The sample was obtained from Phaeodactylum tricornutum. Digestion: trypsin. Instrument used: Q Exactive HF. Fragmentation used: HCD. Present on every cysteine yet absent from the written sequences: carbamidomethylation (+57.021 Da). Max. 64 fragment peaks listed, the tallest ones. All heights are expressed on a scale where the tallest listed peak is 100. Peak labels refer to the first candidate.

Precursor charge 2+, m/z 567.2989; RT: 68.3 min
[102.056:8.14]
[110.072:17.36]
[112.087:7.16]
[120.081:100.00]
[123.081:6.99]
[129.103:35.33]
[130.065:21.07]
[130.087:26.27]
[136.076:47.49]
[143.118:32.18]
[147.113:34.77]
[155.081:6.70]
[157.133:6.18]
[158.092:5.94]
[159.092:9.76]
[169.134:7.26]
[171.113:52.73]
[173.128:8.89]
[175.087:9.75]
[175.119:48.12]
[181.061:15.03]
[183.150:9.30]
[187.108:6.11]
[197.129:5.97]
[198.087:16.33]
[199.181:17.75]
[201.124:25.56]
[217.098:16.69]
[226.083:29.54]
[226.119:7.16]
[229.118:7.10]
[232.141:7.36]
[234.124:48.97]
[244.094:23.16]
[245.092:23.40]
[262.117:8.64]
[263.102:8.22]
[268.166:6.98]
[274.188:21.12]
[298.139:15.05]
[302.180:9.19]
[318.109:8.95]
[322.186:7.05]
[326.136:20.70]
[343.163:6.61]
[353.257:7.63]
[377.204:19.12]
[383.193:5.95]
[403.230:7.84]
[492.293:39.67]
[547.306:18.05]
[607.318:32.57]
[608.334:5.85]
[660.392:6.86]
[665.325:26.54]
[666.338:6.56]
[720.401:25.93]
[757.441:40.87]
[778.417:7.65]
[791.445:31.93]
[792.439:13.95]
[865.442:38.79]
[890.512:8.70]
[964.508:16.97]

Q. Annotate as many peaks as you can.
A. 175.119: y1, 232.141: y2, 492.293: y4, 607.318: y5, 720.401: y6, 791.445: y7, 890.512: y8, 244.094: b2, 343.163: b3, 158.092: y1-NH3, 226.083: b2-H2O, 326.136: b3-NH3, 112.087: imm. R-NH3, 120.081: imm. F

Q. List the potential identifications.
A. QDVALDFIGR (99%)
Likely interfering peptide: VAVSIFDEVR, charge 2, m/z 567.81; its peaks: 171.113: b2, 274.188: y2, 403.230: y3, 665.325: y5, 865.442: y7, 964.508: y8